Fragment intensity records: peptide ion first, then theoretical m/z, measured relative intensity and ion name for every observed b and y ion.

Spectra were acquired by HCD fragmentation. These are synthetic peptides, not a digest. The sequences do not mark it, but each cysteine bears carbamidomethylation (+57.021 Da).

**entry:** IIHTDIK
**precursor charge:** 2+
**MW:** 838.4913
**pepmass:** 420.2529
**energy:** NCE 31
147.113 | 100 <y1>
227.175 | 10 <b2>
260.197 | 98 <y2>
307.169 | 20 <y5 2+>
363.711 | 11 <y6 2+>
364.234 | 16 <b3>
375.224 | 12 <y3>
476.271 | 21 <y4>
580.309 | 26 <b5>
613.330 | 53 <y5>
726.414 | 11 <y6>

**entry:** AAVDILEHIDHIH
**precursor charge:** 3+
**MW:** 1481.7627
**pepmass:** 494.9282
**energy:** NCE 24
143.081 | 25 <b2>
156.077 | 16 <y1>
242.150 | 5 <b3>
269.161 | 3 <y2>
357.177 | 2 <b4>
386.198 | 2 <y6 2+>
406.220 | 2 <y3>
450.720 | 4 <y7 2+>
507.262 | 13 <y8 2+>
521.247 | 3 <y4>
563.804 | 18 <y9 2+>
607.812 | 1 <b11 2+>
621.317 | 70 <y10 2+>
634.331 | 3 <y5>
670.852 | 100 <y11 2+>
706.370 | 16 <y12 2+>
771.390 | 4 <y6>
900.432 | 3 <y7>
1013.516 | 1 <y8>

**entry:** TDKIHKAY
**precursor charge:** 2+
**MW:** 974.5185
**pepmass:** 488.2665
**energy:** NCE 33
182.081 | 86 <y1>
217.082 | 38 <b2>
253.118 | 56 <y2>
345.177 | 20 <b3>
362.211 | 70 <b6 2+>
380.229 | 91 <y6 2+>
381.213 | 98 <y3>
397.730 | 84 <b7 2+>
437.743 | 46 <y7 2+>
458.261 | 53 <b4>
518.272 | 100 <y4>
595.320 | 42 <b5>
631.356 | 60 <y5>
723.415 | 31 <b6>
759.451 | 39 <y6>
794.452 | 14 <b7>
874.478 | 17 <y7>

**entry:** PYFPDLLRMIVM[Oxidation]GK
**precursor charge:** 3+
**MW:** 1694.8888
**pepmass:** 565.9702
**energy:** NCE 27
204.134 | 3 <y2>
261.123 | 44 <b2>
351.170 | 3 <y3>
408.192 | 12 <b3>
450.238 | 2 <y4>
538.820 | 14 <y9 2+>
596.333 | 3 <y10 2+>
620.271 | 3 <b5>
644.859 | 78 <y11 2+>
718.394 | 100 <y12 2+>
799.925 | 42 <y13 2+>

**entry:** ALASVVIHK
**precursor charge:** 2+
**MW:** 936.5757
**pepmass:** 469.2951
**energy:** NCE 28
147.113 | 5 <y1>
185.128 | 48 <b2>
256.166 | 9 <b3>
284.172 | 18 <y2>
341.716 | 3 <y6 2+>
343.198 | 2 <b4>
377.235 | 18 <y7 2+>
397.256 | 8 <y3>
433.777 | 10 <y8 2+>
496.324 | 14 <y4>
541.334 | 2 <b6>
595.393 | 12 <y5>
682.425 | 41 <y6>
753.462 | 100 <y7>
791.477 | 1 <b8>
866.546 | 2 <y8>

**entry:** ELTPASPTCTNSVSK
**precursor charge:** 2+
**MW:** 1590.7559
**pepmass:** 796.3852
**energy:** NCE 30
147.113 | 2 <y1>
234.145 | 10 <y2>
243.134 | 25 <b2>
333.213 | 1 <y3>
344.182 | 11 <b3>
420.245 | 2 <y4>
497.237 | 7 <y9 2+>
534.288 | 6 <y5>
540.753 | 14 <y10 2+>
624.798 | 100 <y12 2+>
635.336 | 6 <y6>
675.322 | 29 <y13 2+>
795.367 | 7 <y7>
896.414 | 4 <y8>
993.467 | 72 <y9>
1080.499 | 40 <y10>
1151.536 | 17 <y11>
1248.589 | 64 <y12>
1349.637 | 5 <y13>

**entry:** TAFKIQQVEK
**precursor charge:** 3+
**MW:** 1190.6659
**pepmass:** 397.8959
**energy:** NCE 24
147.113 | 9 <y1>
173.092 | 25 <b2>
276.155 | 4 <y2>
375.224 | 4 <y3>
436.764 | 28 <y7 2+>
503.282 | 7 <y4>
510.298 | 100 <y8 2+>
545.816 | 52 <y9 2+>
631.341 | 13 <y5>
744.425 | 41 <y6>
817.457 | 1 <b7>
872.520 | 6 <y7>

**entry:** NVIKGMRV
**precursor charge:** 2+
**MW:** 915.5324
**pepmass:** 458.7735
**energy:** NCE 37
118.086 | 2 <y1>
214.119 | 51 <b2>
274.187 | 3 <y2>
295.676 | 10 <y5 2+>
327.203 | 4 <b3>
352.218 | 5 <y6 2+>
401.752 | 2 <y7 2+>
405.228 | 4 <y3>
462.249 | 74 <y4>
590.344 | 99 <y5>
703.428 | 100 <y6>
802.497 | 3 <y7>

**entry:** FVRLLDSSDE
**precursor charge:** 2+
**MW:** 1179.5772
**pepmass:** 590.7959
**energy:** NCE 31
148.060 | 100 <y1>
247.144 | 8 <b2>
263.087 | 91 <y2>
350.119 | 15 <y3>
372.724 | 9 <b6 2+>
403.245 | 21 <b3>
416.240 | 7 <b7 2+>
437.151 | 6 <y4>
459.756 | 2 <b8 2+>
516.329 | 13 <b4>
517.269 | 7 <b9 2+>
552.178 | 5 <y5>
629.413 | 59 <b5>
744.440 | 73 <b6>
778.346 | 2 <y7>
831.472 | 41 <b7>
918.504 | 65 <b8>
934.448 | 21 <y8>
1033.531 | 95 <b9>

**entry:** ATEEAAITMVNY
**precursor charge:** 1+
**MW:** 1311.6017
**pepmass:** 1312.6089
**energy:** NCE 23
296.124 | 2 <y2>
395.193 | 4 <y3>
431.177 | 3 <b4>
502.214 | 8 <b5>
526.233 | 2 <y4>
573.251 | 50 <b6>
627.281 | 18 <y5>
686.336 | 76 <b7>
740.365 | 15 <y6>
787.383 | 63 <b8>
811.402 | 8 <y7>
918.424 | 53 <b9>
1017.492 | 100 <b10>
1131.535 | 23 <b11>

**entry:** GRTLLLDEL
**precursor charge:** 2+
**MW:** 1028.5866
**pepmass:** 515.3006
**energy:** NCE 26
132.102 | 29 <y1>
261.145 | 6 <y2>
327.719 | 2 <b6 2+>
376.171 | 6 <y3>
385.232 | 18 <b7 2+>
428.262 | 6 <b4>
449.753 | 5 <b8 2+>
489.255 | 2 <y4>
541.346 | 31 <b5>
654.430 | 42 <b6>
769.457 | 100 <b7>
898.499 | 52 <b8>

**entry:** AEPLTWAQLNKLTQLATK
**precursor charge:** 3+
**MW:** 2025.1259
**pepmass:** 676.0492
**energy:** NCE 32
147.113 | 9 <y1>
201.087 | 36 <b2>
248.160 | 18 <y2>
298.140 | 4 <b3>
319.198 | 13 <y3>
432.282 | 8 <y4>
451.787 | 2 <y8 2+>
508.809 | 3 <y9 2+>
560.340 | 5 <y5>
565.351 | 4 <y10 2+>
629.380 | 8 <y11 2+>
661.388 | 24 <y6>
664.898 | 27 <y12 2+>
757.938 | 38 <y13 2+>
774.472 | 17 <y7>
808.462 | 100 <y14 2+>
865.004 | 35 <y15 2+>
902.567 | 8 <y8>
913.530 | 59 <y16 2+>
1016.610 | 16 <y9>
1129.694 | 10 <y10>
1257.753 | 8 <y11>
1328.790 | 8 <y12>
1514.869 | 3 <y13>
1615.917 | 2 <y14>

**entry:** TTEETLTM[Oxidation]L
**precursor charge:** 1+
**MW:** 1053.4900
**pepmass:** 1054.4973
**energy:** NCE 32
203.103 | 22 <b2>
279.137 | 75 <y2>
332.145 | 21 <b3>
380.185 | 100 <y3>
461.188 | 51 <b4>
493.269 | 16 <y4>
562.235 | 43 <b5>
594.317 | 12 <y5>
675.320 | 21 <b6>
776.367 | 19 <b7>
923.403 | 5 <b8>